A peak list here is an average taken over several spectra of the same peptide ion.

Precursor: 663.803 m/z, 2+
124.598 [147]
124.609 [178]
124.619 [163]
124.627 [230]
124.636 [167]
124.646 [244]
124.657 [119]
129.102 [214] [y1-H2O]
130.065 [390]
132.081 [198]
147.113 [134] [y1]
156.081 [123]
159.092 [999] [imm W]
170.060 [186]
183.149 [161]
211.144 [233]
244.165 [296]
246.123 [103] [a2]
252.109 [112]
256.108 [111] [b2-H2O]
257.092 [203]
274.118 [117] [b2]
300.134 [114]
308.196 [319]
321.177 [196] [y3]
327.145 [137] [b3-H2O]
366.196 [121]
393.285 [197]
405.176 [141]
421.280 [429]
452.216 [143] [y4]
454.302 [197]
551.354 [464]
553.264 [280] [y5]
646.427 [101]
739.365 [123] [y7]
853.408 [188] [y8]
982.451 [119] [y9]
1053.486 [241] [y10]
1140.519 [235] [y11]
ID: WSAENSVTMSSK - very strong
Mods: none
Formula: C55H87N15O21S
Calculated monoisotopic mass: 1325.5922 Da
Bonds covered: 9 of 11

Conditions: The sample was prepared from Escherichia coli. Fragmentation: HCD.